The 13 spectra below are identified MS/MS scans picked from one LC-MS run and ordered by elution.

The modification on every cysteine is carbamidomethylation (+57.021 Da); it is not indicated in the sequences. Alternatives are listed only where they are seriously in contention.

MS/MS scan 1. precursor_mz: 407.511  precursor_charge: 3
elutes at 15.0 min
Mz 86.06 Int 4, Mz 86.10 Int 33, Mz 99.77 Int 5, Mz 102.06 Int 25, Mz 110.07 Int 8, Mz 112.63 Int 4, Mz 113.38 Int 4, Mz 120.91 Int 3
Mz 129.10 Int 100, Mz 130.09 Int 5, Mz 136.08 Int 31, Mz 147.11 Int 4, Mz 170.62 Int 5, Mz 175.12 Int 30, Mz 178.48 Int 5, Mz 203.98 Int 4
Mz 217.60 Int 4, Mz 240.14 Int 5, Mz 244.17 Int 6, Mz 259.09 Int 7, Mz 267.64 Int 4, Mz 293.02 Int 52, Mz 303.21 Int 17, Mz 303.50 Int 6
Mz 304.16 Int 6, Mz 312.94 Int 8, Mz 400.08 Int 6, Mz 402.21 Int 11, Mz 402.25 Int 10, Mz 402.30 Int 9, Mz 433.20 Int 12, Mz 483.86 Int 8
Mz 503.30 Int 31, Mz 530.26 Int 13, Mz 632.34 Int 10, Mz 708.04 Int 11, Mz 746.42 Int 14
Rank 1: YSHTDSPEER - 90%
Fragment matches:
- imm E, 102.06
- imm H, 110.07
- imm Y, 136.08
- y1, 175.12
- y2, 304.16
- y3, 433.20
- y4, 530.26

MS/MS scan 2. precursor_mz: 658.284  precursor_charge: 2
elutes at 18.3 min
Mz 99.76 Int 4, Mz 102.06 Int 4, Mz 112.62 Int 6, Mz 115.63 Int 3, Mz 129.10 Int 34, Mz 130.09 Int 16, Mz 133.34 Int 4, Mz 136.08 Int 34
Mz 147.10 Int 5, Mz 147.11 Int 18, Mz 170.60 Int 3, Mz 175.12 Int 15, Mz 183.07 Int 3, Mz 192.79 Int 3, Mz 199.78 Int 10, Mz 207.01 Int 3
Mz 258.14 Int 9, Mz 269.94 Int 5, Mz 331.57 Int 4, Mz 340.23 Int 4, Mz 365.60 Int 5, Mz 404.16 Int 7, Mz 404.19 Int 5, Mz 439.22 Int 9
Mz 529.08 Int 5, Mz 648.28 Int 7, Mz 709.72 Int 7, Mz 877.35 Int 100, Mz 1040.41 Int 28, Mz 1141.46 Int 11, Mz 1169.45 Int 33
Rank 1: RSGMSENDYEK - 90%
Fragment matches:
- imm E, 102.06
- y1-H2O, 129.10
- y1-NH3, 130.09
- imm Y, 136.08
- y1, 147.11
- y2-H2O, 258.14
- y3, 439.22
- b6, 648.28
- b8, 877.35
- b9, 1040.41
- a10, 1141.46
- b10, 1169.45

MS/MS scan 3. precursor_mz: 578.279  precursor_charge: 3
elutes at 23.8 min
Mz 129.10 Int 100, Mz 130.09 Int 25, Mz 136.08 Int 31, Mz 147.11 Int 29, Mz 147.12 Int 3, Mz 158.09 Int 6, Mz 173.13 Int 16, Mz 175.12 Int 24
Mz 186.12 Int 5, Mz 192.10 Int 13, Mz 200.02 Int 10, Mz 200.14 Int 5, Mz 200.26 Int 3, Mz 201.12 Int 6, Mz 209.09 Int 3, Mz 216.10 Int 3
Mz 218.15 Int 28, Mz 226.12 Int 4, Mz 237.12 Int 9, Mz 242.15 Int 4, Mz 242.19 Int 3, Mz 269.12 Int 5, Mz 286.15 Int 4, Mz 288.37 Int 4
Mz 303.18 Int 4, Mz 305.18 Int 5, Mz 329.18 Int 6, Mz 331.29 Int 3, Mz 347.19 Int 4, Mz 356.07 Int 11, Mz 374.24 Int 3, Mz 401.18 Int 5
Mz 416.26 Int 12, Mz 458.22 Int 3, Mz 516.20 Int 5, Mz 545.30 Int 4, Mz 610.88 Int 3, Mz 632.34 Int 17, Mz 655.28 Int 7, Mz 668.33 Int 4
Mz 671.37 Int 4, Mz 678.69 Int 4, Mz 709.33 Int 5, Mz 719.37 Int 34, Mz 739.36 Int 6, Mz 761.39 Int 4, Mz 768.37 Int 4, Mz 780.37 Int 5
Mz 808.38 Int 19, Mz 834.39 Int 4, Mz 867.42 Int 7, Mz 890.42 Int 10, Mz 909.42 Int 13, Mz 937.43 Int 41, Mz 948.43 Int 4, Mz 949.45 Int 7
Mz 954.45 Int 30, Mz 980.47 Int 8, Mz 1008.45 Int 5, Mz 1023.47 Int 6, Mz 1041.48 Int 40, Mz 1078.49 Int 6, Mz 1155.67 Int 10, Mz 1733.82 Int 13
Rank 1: ERDDRLNDSSELQR - 99%
Fragment matches:
- y1-NH3, 158.09
- y1, 175.12
- b2-NH3, 269.12
- b2, 286.15
- y2, 303.18
- b3, 401.18
- y3, 416.26
- b4, 516.20
- y4, 545.30
- y5, 632.34
- b5-NH3, 655.28
- y6, 719.37
- y7, 834.39
- y8, 948.43

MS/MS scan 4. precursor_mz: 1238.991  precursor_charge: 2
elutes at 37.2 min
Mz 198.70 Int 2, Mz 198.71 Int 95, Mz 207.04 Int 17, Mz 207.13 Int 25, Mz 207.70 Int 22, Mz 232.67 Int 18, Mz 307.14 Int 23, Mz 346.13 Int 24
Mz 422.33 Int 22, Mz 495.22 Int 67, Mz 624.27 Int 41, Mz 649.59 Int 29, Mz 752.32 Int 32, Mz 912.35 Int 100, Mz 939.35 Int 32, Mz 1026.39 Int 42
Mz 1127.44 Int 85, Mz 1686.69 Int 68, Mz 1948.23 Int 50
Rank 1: GIDCSEETETDLTNCQESTCK - 90%
Fragment matches:
- y2, 307.14
- internal SEE, 346.13
- y4, 495.22
- y5, 624.27
- y6, 752.32
- y7, 912.35
- y8, 1026.39
- y9, 1127.44
- y14, 1686.69

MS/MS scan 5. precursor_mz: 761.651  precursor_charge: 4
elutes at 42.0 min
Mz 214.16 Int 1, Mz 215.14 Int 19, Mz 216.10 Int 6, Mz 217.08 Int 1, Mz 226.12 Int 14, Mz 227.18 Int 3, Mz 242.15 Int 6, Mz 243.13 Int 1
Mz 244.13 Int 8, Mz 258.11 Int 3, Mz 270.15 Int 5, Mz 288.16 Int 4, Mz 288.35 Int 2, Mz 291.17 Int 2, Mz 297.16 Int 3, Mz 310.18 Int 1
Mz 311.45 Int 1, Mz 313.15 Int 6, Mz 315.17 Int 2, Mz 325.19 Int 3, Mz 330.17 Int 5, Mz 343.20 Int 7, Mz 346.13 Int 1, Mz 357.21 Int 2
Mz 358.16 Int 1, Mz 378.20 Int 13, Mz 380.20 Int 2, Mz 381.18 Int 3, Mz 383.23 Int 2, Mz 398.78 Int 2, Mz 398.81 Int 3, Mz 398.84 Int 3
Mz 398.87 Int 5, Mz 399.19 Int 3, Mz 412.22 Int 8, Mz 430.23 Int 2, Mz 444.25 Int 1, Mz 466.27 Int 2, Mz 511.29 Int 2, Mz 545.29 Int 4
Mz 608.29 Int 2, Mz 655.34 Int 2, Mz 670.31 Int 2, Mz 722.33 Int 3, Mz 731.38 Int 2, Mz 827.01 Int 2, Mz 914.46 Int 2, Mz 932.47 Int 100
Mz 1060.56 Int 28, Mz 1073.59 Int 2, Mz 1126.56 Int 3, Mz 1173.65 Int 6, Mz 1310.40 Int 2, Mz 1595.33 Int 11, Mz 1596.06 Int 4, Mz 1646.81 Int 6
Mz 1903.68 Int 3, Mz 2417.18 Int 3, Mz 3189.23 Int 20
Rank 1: TLQSVTIDKSPQVSEEQIKPLNTESGSK - 90%
Fragment matches:
- internal LQ-CO, 214.16
- b2, 215.14
- internal QS, 216.10
- internal SE, 217.08
- internal PQ, 226.12
- internal LQ, 242.15
- internal DK, 244.13
- internal EQ, 258.11
- internal SVT-H2O, 270.15
- internal SVT, 288.16
- y3, 291.17
- internal QSV-H2O, 297.16
- internal SPQ, 313.15
- internal QSV, 315.17
- b3-H2O, 325.19
- internal TID, 330.17
- b3, 343.20
- internal SEE, 346.13
- internal IDK, 357.21
- y4, 378.20
- b4-H2O, 412.22
- b4, 430.23
- internal IDKS, 444.25
- b5-H2O, 511.29
- y6, 608.29
- internal PQVSEE, 670.31
- y7, 722.33
- y9-H2O, 914.46
- y9, 932.47
- y10, 1060.56
- b10, 1073.59
- y11, 1173.65
- y15, 1646.81

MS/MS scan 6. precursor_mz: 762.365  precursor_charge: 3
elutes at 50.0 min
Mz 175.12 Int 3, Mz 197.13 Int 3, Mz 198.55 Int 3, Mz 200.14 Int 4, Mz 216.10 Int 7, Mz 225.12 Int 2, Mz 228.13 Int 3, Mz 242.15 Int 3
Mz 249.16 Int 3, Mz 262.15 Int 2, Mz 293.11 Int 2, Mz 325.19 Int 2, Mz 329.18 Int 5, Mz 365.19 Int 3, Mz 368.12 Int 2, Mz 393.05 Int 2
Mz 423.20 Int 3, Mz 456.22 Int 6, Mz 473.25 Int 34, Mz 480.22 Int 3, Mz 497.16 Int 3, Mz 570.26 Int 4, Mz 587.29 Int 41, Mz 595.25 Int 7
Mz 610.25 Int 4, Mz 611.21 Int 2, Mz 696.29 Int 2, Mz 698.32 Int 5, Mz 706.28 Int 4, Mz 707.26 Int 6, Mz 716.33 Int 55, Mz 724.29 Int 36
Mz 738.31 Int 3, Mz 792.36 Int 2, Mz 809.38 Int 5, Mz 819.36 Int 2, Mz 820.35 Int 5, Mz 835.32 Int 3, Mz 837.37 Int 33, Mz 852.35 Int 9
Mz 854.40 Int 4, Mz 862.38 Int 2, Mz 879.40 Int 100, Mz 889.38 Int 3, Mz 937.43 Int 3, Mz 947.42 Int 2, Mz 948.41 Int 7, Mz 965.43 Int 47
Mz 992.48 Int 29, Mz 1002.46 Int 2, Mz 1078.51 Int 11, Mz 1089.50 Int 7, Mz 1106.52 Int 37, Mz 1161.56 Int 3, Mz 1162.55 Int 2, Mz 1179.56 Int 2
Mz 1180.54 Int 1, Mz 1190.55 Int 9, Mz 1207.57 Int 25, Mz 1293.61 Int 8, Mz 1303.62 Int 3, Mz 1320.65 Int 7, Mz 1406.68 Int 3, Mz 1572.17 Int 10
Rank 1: LNHDDELQLTNLYENPNSR - 99%
Fragment matches:
- y1, 175.12
- a2, 200.14
- internal TN, 216.10
- b2, 228.13
- internal LQ, 242.15
- y2, 262.15
- internal YE, 293.11
- internal LTN, 329.18
- b3, 365.19
- internal HDD, 368.12
- y4-NH3, 456.22
- y4, 473.25
- b4, 480.22
- internal HDDE, 497.16
- y5-NH3, 570.26
- y5, 587.29
- b5, 595.25
- a6, 696.29
- y6-H2O, 698.32
- b6-H2O, 706.28
- b6-NH3, 707.26
- y6, 716.33
- b6, 724.29
- a7, 809.38
- b7-H2O, 819.36
- b7-NH3, 820.35
- b7, 837.37
- y7-NH3, 862.38
- y7, 879.40
- a8, 937.43
- b8-H2O, 947.42
- b8-NH3, 948.41
- b8, 965.43
- y8, 992.48
- b9, 1078.51
- y9-NH3, 1089.50
- y9, 1106.52
- b10-H2O, 1161.56
- b10-NH3, 1162.55
- b10, 1179.56
- y10-NH3, 1190.55
- y10, 1207.57
- b11, 1293.61
- y11-NH3, 1303.62
- y11, 1320.65

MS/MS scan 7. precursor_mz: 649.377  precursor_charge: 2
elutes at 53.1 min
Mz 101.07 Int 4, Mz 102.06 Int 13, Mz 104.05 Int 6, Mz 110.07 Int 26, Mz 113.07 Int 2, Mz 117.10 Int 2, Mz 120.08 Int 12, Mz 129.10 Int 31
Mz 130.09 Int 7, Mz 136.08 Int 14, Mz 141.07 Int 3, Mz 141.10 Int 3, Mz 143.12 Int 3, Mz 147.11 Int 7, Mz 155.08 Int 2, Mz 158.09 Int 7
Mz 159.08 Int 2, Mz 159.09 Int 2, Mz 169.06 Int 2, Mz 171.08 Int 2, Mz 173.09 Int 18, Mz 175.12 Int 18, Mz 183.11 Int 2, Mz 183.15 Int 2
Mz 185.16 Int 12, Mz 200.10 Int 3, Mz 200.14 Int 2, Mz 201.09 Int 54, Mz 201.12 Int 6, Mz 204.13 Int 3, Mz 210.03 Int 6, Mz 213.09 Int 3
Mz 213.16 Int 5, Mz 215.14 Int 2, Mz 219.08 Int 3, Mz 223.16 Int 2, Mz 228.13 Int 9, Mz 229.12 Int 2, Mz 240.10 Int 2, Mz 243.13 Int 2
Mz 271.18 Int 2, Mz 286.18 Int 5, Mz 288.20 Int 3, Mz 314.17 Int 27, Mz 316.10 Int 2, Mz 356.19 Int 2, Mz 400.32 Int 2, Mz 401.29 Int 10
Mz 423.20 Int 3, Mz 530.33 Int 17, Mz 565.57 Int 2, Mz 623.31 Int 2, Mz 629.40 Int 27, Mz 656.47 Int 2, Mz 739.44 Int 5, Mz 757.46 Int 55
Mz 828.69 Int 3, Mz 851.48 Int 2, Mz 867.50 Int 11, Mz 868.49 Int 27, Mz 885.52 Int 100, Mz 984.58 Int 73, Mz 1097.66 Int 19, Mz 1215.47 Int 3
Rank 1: AEIVQQVELLR - 99%
Fragment matches:
- imm Q, 101.07
- imm E, 102.06
- y1-NH3, 158.09
- a2, 173.09
- y1, 175.12
- internal IV-CO, 185.16
- internal VQ-CO, 200.14
- b2, 201.09
- internal VE-CO, 201.12
- internal IV, 213.16
- internal EI-CO, 215.14
- internal VQ, 228.13
- internal VE, 229.12
- internal EI, 243.13
- y2-NH3, 271.18
- a3, 286.18
- y2, 288.20
- b3, 314.17
- internal VQQ, 356.19
- y3, 401.29
- y4, 530.33
- y5, 629.40
- y6, 757.46
- y7-H2O, 867.50
- y7-NH3, 868.49
- y7, 885.52
- y8, 984.58
- y9, 1097.66

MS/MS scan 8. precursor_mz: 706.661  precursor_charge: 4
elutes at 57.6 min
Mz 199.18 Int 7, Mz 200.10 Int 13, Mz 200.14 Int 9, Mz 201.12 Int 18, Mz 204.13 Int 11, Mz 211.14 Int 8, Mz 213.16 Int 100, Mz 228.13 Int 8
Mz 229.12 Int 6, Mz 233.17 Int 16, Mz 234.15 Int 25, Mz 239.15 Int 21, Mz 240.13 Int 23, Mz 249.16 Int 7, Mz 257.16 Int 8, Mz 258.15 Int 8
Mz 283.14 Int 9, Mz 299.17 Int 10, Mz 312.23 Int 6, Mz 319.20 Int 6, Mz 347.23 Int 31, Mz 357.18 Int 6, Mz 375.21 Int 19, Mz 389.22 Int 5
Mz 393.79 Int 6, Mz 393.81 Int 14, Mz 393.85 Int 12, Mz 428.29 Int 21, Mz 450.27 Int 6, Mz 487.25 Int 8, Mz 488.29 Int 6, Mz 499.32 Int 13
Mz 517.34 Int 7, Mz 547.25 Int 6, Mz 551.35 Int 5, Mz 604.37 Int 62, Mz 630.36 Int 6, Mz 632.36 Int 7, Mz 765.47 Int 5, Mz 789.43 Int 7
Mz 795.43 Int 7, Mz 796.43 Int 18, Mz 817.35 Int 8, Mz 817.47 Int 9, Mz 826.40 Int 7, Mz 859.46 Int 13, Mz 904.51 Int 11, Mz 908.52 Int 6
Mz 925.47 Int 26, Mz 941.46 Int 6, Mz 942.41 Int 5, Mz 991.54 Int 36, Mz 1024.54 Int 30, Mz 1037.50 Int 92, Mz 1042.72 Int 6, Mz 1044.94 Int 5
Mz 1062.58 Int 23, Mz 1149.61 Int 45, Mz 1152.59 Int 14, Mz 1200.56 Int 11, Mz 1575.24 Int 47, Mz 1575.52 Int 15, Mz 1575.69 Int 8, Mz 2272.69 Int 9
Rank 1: VIVAQKPILNLELDKSASSNVSGILSK - 90%
Fragment matches:
- b2, 213.16
- y2, 234.15
- internal SGI-H2O, 240.13
- internal SGI, 258.15
- internal VAQ, 299.17
- b3, 312.23
- y3, 347.23
- internal NLE, 357.18
- y5-H2O, 499.32
- y5, 517.34
- internal PILNL, 551.35
- y6, 604.37
- y8, 817.47
- y9, 904.51
- y10, 991.54
- y11, 1062.58
- y12, 1149.61
Probably mixed in: LFQVEYAIEATK (2+, m/z 706.38): y3 319.20, b3 389.22, b4 488.29, y6 632.36, y7 795.43

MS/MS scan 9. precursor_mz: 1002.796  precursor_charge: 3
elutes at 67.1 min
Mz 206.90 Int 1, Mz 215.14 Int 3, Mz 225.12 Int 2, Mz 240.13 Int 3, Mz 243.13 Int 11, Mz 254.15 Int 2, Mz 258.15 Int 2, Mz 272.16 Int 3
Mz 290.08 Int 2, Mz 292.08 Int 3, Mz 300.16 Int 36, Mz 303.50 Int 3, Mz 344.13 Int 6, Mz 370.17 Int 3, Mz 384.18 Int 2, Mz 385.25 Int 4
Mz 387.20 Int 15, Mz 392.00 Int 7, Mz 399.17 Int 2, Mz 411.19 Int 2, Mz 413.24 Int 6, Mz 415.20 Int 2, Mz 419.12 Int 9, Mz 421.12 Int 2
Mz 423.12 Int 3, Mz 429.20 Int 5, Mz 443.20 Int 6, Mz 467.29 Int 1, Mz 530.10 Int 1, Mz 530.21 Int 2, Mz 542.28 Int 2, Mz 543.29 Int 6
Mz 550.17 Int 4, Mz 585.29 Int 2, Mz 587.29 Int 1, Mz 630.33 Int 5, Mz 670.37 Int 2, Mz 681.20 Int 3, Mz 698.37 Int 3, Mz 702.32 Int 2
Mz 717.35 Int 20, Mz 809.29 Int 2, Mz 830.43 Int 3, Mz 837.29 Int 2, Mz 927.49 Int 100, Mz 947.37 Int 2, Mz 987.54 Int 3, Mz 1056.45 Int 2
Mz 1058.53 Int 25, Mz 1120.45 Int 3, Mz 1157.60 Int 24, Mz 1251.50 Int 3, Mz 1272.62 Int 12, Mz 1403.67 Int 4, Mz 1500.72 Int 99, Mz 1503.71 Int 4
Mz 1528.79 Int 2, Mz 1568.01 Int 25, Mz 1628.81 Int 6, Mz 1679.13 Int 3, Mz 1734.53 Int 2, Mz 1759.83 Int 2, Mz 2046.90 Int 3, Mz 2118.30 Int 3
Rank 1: LGELEGVMMCEEKPMDVMPLSSGVPDR - 99%
Fragment matches:
- internal EL-CO, 215.14
- internal EL-H2O, 225.12
- internal EK-H2O, 240.13
- internal EL, 243.13
- internal GVP, 254.15
- internal EK, 258.15
- a3, 272.16
- internal CE, 290.08
- internal MC, 292.08
- b3, 300.16
- internal PMD, 344.13
- y3-NH3, 370.17
- a4, 385.25
- y3, 387.20
- b4, 413.24
- internal CEE, 419.12
- internal MCE, 421.12
- internal MMC, 423.12
- internal GELE, 429.20
- internal PMDV, 443.20
- b5, 542.28
- y5, 543.29
- internal MCEE, 550.17
- y6, 630.33
- a7, 670.37
- b7, 698.37
- y7, 717.35
- y8, 830.43
- y9, 927.49
- y10, 1058.53
- y11, 1157.60
- y12, 1272.62
- y13, 1403.67
- y14, 1500.72
- y15, 1628.81

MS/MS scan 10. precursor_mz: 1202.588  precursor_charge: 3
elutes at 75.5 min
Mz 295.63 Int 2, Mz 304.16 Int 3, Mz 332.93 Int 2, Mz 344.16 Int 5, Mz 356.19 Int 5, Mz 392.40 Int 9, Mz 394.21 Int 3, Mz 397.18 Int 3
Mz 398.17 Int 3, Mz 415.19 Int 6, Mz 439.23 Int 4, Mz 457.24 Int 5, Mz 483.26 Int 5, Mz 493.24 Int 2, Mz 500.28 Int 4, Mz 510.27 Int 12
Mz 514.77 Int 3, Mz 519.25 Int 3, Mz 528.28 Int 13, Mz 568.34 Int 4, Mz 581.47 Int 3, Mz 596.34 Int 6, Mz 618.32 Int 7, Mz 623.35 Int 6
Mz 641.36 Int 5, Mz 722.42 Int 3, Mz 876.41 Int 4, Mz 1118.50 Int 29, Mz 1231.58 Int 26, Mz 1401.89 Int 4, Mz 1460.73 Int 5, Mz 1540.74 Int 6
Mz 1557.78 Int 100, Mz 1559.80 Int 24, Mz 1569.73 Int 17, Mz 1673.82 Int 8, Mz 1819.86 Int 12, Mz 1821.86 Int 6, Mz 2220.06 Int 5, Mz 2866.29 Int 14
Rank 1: ATGGQLIVSLADMEGDEVFDPTKLGNAEEVSQER - 90%
Fragment matches:
- y2, 304.16
- internal TGGQ, 344.16
- internal GGQL, 356.19
- b5-H2O, 397.18
- b5-NH3, 398.17
- b5, 415.19
- a6, 500.28
- b6-H2O, 510.27
- y4, 519.25
- b6, 528.28
- y5, 618.32
- b7-H2O, 623.35
- b7, 641.36
- b8-H2O, 722.42
- y7, 876.41
- y10, 1118.50
- y11, 1231.58
- y13, 1460.73
- b16-H2O, 1540.74
- y14, 1557.78
- y16, 1819.86
- y20, 2220.06
- y26, 2866.29

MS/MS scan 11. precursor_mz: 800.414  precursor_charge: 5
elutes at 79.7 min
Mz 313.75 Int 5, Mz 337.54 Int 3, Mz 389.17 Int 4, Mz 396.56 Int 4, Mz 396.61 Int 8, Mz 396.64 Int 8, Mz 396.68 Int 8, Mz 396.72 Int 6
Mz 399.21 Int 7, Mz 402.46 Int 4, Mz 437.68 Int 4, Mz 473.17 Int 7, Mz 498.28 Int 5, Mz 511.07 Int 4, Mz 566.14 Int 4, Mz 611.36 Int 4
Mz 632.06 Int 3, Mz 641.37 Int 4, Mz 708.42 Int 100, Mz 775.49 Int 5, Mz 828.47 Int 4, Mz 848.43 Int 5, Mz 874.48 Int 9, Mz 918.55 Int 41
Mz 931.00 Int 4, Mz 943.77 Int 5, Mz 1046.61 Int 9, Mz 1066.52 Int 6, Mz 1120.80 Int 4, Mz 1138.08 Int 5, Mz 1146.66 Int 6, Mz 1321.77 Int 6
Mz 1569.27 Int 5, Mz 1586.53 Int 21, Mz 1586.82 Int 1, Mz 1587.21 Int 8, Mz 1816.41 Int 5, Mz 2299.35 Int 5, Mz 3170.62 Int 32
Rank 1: RRPWPLIFGTGFGLGM[Oxidation]GISNCNNDFKQPLPLVSHR - 90%
Fragment matches:
- y3, 399.21
- y4, 498.28
- y5, 611.36
- y6, 708.42
- b15++, 828.47
- y8, 918.55
- y9, 1046.61
- y11, 1321.77

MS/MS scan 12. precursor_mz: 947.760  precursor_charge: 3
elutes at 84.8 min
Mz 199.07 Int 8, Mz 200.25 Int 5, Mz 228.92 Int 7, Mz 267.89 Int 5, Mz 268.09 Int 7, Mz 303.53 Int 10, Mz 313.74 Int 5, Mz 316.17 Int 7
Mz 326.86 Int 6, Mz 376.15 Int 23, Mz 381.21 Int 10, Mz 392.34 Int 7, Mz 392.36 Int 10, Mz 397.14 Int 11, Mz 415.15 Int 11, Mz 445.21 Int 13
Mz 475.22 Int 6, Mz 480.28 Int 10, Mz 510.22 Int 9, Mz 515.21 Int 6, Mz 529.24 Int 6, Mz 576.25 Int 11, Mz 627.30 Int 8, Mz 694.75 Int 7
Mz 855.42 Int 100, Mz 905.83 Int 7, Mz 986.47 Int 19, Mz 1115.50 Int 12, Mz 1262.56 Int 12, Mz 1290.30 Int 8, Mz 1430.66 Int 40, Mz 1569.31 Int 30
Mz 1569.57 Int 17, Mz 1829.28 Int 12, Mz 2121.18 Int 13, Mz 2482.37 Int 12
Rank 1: ESESIVYSWAMGAPAFEMPYDVSFK - 90%
Fragment matches:
- b2-H2O, 199.07
- internal PAF, 316.17
- internal PYD, 376.15
- y3, 381.21
- b4-H2O, 415.15
- internal PAFE, 445.21
- internal PYDV, 475.22
- y4, 480.28
- internal PAFEM, 576.25
- b6-H2O, 627.30
- y7, 855.42
- y8, 986.47
- y9, 1115.50
- y10, 1262.56
- y12, 1430.66

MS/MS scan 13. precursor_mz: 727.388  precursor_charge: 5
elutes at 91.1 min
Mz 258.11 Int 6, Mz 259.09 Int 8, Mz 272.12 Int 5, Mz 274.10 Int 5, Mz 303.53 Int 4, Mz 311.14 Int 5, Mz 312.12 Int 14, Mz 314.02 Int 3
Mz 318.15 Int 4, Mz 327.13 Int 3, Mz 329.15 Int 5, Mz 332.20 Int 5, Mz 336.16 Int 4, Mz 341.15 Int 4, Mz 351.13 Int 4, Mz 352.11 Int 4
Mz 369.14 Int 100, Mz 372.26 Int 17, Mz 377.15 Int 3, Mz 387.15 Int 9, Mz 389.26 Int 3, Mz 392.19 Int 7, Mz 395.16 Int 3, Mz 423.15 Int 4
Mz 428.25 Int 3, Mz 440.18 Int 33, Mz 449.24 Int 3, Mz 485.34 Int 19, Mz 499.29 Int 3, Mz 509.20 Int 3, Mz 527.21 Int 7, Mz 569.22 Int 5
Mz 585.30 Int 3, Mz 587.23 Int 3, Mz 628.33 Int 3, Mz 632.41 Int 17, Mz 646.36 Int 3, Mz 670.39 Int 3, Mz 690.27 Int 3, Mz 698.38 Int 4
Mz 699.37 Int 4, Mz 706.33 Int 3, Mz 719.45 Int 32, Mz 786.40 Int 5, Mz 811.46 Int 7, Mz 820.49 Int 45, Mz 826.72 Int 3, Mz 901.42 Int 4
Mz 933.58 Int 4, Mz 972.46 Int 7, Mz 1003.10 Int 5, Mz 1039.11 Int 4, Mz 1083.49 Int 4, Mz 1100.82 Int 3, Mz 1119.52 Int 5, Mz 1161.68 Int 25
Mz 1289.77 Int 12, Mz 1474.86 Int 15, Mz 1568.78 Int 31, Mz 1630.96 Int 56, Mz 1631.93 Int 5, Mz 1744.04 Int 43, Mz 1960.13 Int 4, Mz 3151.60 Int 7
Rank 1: EEQAEADGTAEAEKVAFLLGVNAKDLLTSFLKPK - 90%
Fragment matches:
- internal EQ, 258.11
- b2, 259.09
- internal AEA, 272.12
- internal DGT, 274.10
- internal EQA-H2O, 311.14
- internal TSF-H2O, 318.15
- internal EQA, 329.15
- internal AFL, 332.20
- internal TSF, 336.16
- b3-H2O, 369.14
- y3, 372.26
- b3, 387.15
- internal FLK, 389.26
- internal AEKV, 428.25
- b4-H2O, 440.18
- internal LTSF, 449.24
- y4, 485.34
- b5-H2O, 569.22
- b5, 587.23
- y5, 632.41
- y6, 719.45
- y7, 820.49
- y8, 933.58
- y10, 1161.68
- y11, 1289.77
- y13, 1474.86
- y15, 1630.96
- y16, 1744.04

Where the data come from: organism=Schistosoma mansoni. The study maps the proteins of the esophagus and gut of adult Schistosoma mansoni to find vaccine candidates targeted by protective immunity. Dissected esophageal fragments and male heads were compared by shotgun proteomics with the posterior third of the male body, used as a reference proteome for relative quantification. Digest: trypsin.